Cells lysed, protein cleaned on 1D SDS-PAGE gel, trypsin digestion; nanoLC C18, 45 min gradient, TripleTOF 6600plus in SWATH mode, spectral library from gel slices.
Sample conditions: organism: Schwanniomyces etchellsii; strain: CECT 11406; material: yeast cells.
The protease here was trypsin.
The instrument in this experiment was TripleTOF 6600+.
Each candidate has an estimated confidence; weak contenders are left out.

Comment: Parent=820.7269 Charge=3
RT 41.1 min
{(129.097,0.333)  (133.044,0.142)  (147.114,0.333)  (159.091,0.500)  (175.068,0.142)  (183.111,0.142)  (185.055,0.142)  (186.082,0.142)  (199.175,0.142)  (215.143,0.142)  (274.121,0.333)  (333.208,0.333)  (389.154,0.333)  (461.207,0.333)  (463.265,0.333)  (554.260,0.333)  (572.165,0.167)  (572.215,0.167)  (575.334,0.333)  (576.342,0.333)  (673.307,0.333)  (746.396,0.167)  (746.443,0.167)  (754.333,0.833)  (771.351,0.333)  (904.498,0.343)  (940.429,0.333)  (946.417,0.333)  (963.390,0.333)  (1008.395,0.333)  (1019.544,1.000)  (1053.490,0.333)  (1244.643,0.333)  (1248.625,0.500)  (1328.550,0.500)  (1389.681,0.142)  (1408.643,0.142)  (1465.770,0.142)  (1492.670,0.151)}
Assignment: HSSIEEAWLC[Carbamidomethyl]DIDETVIEVSK
Assignment confidence: 99%
Elemental formula: C106H166N26O39S | Precursor mass error: +2.5 ppm | Intensity explained: 49% | Precursor neutral mass: 2459.159 Da
Labelled peaks: 147.114 y1; 333.208 y3; 575.334 y5; 904.498 y8; 1019.544 y9; 554.260 b5; 754.333 b7; 940.429 b8; 1053.490 b9; 1328.550 b11; 1389.681 y12-H2O; 274.121 LC[Carbamidomethyl] internal; 133.044 Imm-C(cam); 159.091 Imm-W